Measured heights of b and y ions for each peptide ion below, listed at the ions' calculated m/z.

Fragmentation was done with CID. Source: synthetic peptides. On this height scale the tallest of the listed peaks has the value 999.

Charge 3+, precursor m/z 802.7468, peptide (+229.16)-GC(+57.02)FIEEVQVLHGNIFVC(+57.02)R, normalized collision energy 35
- 287.192: 10 "b1"
- 335.150: 40 "y2"
- 433.221: 30 "y7(2+)"
- 434.218: 50 "y3"
- 447.222: 60 "b2"
- 501.751: 340 "y8(2+)"
- 558.293: 100 "y9(2+)"
- 581.286: 170 "y4"
- 594.291: 150 "b3"
- 607.827: 80 "y10(2+)"
- 671.856: 100 "y11(2+)"
- 694.370: 130 "y5"
- 707.375: 350 "b4"
- 721.390: 170 "y12(2+)"
- 771.403: 779 "b11(2+)"
- 785.912: 30 "y13(2+)"
- 808.413: 120 "y6"
- 836.417: 280 "b5"
- 850.433: 80 "y14(2+)"
- 856.935: 230 "b13(2+)"
- 865.435: 999 "y7"
- 906.975: 20 "y15(2+)"
- 913.477: 280 "b14(2+)"
- 965.460: 699 "b6"
- 980.509: 30 "y16(2+)"
- 987.011: 110 "b15(2+)"
- 1002.494: 839 "y8"
- 1036.545: 170 "b16(2+)"
- 1060.524: 30 "y17(2+)"
- 1064.528: 210 "b7"
- 1115.578: 360 "y9"
- 1116.561: 380 "b17(2+)"
- 1192.587: 200 "b8"
- 1214.646: 140 "y10"
- 1291.655: 190 "b9"
- 1342.705: 30 "y11"
- 1404.740: 210 "b10"

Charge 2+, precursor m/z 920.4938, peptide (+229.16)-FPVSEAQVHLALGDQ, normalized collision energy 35
- 377.239: 80 "b1"
- 432.209: 20 "y4"
- 503.246: 40 "y5"
- 573.360: 40 "b3"
- 612.832: 569 "b9(2+)"
- 616.330: 30 "y6"
- 660.392: 40 "b4"
- 669.374: 390 "b10(2+)"
- 704.893: 999 "b11(2+)"
- 753.389: 130 "y7"
- 761.435: 390 "b12(2+)"
- 789.434: 180 "b5"
- 847.459: 749 "b14(2+)"
- 852.457: 30 "y8"
- 860.472: 50 "b6"
- 988.530: 200 "b7"
- 1051.553: 30 "y10"
- 1087.599: 440 "b8"
- 1180.596: 10 "y11"
- 1224.657: 150 "b9"
- 1267.628: 20 "y12"
- 1337.741: 100 "b10"
- 1408.779: 30 "b11"
- 1463.749: 90 "y14"

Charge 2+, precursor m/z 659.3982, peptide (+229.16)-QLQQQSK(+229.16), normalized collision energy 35
- 358.229: 795 "b1"
- 360.216: 114 "y4(2+)"
- 376.276: 295 "y1"
- 463.308: 704 "y2"
- 471.313: 568 "b2"
- 591.366: 386 "y3"
- 599.371: 545 "b3"
- 719.425: 659 "y4"
- 727.430: 409 "b4"
- 847.484: 636 "y5"
- 855.489: 318 "b5"
- 942.521: 250 "b6"
- 960.568: 999 "y6"

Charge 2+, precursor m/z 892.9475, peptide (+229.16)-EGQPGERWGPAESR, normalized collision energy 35
- 262.151: 90 "y2"
- 359.213: 70 "b1"
- 416.234: 40 "b2"
- 479.746: 20 "y8(2+)"
- 544.293: 250 "b3"
- 559.283: 40 "y5"
- 585.299: 10 "b8(2+)"
- 613.809: 20 "b9(2+)"
- 616.305: 100 "y6"
- 621.305: 50 "y11(2+)"
- 641.346: 10 "b4"
- 662.336: 20 "b10(2+)"
- 685.334: 20 "y12(2+)"
- 697.854: 40 "b11(2+)"
- 698.367: 40 "b5"
- 713.845: 999 "y13(2+)"
- 762.376: 100 "b12(2+)"
- 802.384: 240 "y7"
- 805.892: 150 "b13(2+)"
- 827.410: 260 "b6"
- 958.485: 150 "y8"
- 983.511: 90 "b7"
- 1087.528: 10 "y9"
- 1169.590: 50 "b8"
- 1226.612: 50 "b9"
- 1241.602: 60 "y11"
- 1394.701: 20 "b11"
- 1426.682: 40 "y13"
- 1523.744: 420 "b12"
- 1610.776: 80 "b13"

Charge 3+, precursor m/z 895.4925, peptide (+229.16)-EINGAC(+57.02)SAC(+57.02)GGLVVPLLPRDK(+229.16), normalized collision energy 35
- 324.206: 10 "y3(2+)"
- 359.213: 110 "b1"
- 372.732: 40 "y4(2+)"
- 376.276: 200 "y1"
- 429.274: 50 "y5(2+)"
- 472.297: 130 "b2"
- 485.816: 10 "y6(2+)"
- 491.303: 50 "y2"
- 534.342: 440 "y7(2+)"
- 583.877: 190 "y8(2+)"
- 586.340: 140 "b3"
- 633.411: 130 "y9(2+)"
- 643.361: 110 "b4"
- 689.953: 50 "y10(2+)"
- 714.398: 240 "b5"
- 718.464: 40 "y11(2+)"
- 744.457: 210 "y4"
- 746.974: 80 "y12(2+)"
- 826.990: 130 "y13(2+)"
- 857.541: 150 "y5"
- 862.508: 170 "y14(2+)"
- 874.429: 719 "b6"
- 906.024: 50 "y15(2+)"
- 961.461: 70 "b7"
- 970.625: 30 "y6"
- 986.039: 60 "y16(2+)"
- 1021.558: 30 "y17(2+)"
- 1032.498: 240 "b8"
- 1050.069: 90 "y18(2+)"
- 1067.677: 999 "y7"
- 1097.587: 60 "b19(2+)"
- 1107.090: 310 "y19(2+)"
- 1155.101: 430 "b20(2+)"
- 1163.632: 200 "y20(2+)"
- 1166.746: 280 "y8"
- 1192.529: 90 "b9"
- 1249.550: 40 "b10"
- 1265.814: 569 "y9"
- 1306.572: 160 "b11"
- 1378.898: 20 "y10"
- 1419.656: 110 "b12"
- 1492.941: 20 "y12"
- 1518.724: 110 "b13"
- 1617.793: 180 "b14"
- 1652.972: 30 "y13"

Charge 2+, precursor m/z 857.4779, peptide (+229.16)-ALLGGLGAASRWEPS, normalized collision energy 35
- 301.207: 80 "b1"
- 414.291: 140 "b2"
- 527.375: 110 "b3"
- 584.397: 70 "b4"
- 598.869: 130 "b11(2+)"
- 641.418: 80 "b5"
- 674.326: 10 "y5"
- 691.909: 50 "b12(2+)"
- 754.502: 80 "b6"
- 756.430: 999 "b13(2+)"
- 761.358: 30 "y6"
- 804.957: 90 "b14(2+)"
- 811.524: 60 "b7"
- 832.395: 30 "y7"
- 882.561: 60 "b8"
- 903.432: 20 "y8"
- 953.598: 50 "b9"
- 960.453: 100 "y9"
- 1040.630: 30 "b10"
- 1073.537: 30 "y10"
- 1130.559: 60 "y11"
- 1187.580: 210 "y12"
- 1196.731: 10 "b11"
- 1300.664: 110 "y13"
- 1413.749: 70 "y14"
- 1511.853: 40 "b13"

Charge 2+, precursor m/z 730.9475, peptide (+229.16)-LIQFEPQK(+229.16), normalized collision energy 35
- 343.254: 260 "b1"
- 376.276: 180 "y1"
- 456.338: 270 "b2"
- 504.334: 20 "y2"
- 584.397: 390 "b3"
- 601.387: 999 "y3"
- 860.508: 759 "b5"
- 877.498: 260 "y5"
- 1005.557: 260 "y6"
- 1085.619: 70 "b7"
- 1118.641: 320 "y7"

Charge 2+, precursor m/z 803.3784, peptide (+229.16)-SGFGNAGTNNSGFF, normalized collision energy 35
- 313.155: 80 "y2"
- 317.202: 20 "b1"
- 370.176: 80 "y3"
- 374.224: 40 "b2"
- 457.208: 100 "y4"
- 521.292: 220 "b3"
- 571.251: 200 "y5"
- 578.314: 120 "b4"
- 685.294: 360 "y6"
- 692.357: 939 "b5"
- 763.394: 779 "b6"
- 786.342: 999 "y7"
- 820.415: 100 "b7"
- 843.363: 240 "y8"
- 914.400: 240 "y9"
- 921.463: 300 "b8"
- 1028.443: 100 "y10"
- 1035.506: 400 "b9"
- 1085.465: 180 "y11"
- 1149.549: 240 "b10"
- 1232.533: 20 "y12"
- 1236.581: 200 "b11"
- 1289.555: 40 "y13"
- 1293.602: 400 "b12"
- 1440.671: 20 "b13"

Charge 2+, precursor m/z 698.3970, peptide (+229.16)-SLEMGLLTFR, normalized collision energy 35
- 317.202: 280 "b1"
- 322.187: 50 "y2"
- 423.235: 90 "y3"
- 430.286: 280 "b2"
- 536.319: 150 "y4"
- 559.329: 849 "b3"
- 649.403: 80 "y5"
- 690.369: 190 "b4"
- 706.425: 260 "y6"
- 747.391: 579 "b5"
- 837.465: 899 "y7"
- 860.475: 999 "b6"
- 966.508: 360 "y8"
- 973.559: 659 "b7"
- 1074.607: 260 "b8"
- 1079.592: 420 "y9"
- 1221.675: 150 "b9"

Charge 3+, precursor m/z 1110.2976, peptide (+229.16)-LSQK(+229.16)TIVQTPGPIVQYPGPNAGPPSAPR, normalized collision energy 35
- 343.209: 10 "y3"
- 458.305: 20 "b4(2+)"
- 482.254: 20 "y10(2+)"
- 508.829: 50 "b5(2+)"
- 527.294: 20 "y5"
- 559.291: 90 "y12(2+)"
- 565.371: 120 "b6(2+)"
- 614.905: 130 "b7(2+)"
- 624.346: 80 "y6"
- 640.823: 40 "y13(2+)"
- 678.934: 290 "b8(2+)"
- 681.368: 100 "y7"
- 704.852: 10 "y14(2+)"
- 729.458: 539 "b9(2+)"
- 752.405: 50 "y8"
- 777.985: 10 "b10(2+)"
- 806.495: 120 "b11(2+)"
- 855.022: 30 "b12(2+)"
- 859.455: 50 "y17(2+)"
- 866.448: 10 "y9"
- 887.965: 20 "y18(2+)"
- 911.564: 190 "b13(2+)"
- 915.603: 30 "b4"
- 936.492: 340 "y19(2+)"
- 961.098: 250 "b14(2+)"
- 963.501: 80 "y10"
- 987.016: 70 "y20(2+)"
- 1016.650: 80 "b5"
- 1020.522: 90 "y11"
- 1025.127: 420 "b15(2+)"
- 1051.045: 30 "y21(2+)"
- 1100.579: 20 "y22(2+)"
- 1117.575: 999 "y12"
- 1129.734: 90 "b6"
- 1155.185: 10 "b17(2+)"
- 1183.696: 50 "b18(2+)"
- 1228.803: 140 "b7"
- 1280.638: 290 "y13"
- 1289.244: 30 "b20(2+)"
- 1324.762: 90 "b21(2+)"
- 1353.273: 120 "b22(2+)"
- 1356.861: 200 "b8"
- 1401.800: 20 "b23(2+)"
- 1408.697: 200 "y14"
- 1457.909: 609 "b9"
- 1493.819: 40 "y27(2+)"
- 1507.765: 160 "y15"
- 1529.360: 80 "b26(2+)"
- 1577.887: 10 "b27(2+)"
- 1611.983: 70 "b11"
- 1620.849: 10 "y16"
- 1717.902: 60 "y17"
- 1774.923: 50 "y18"
- 1822.120: 20 "b13"
- 1871.976: 290 "y19"
- 1921.189: 30 "b14"
- 1973.024: 30 "y20"

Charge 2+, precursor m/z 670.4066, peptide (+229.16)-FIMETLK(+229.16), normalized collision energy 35
- 376.276: 460 "y1"
- 377.239: 769 "b1"
- 489.360: 290 "y2"
- 490.323: 659 "b2"
- 590.407: 599 "y3"
- 621.363: 350 "b3"
- 719.450: 420 "y4"
- 750.406: 519 "b4"
- 850.491: 999 "y5"
- 851.453: 609 "b5"
- 963.575: 699 "y6"
- 964.538: 490 "b6"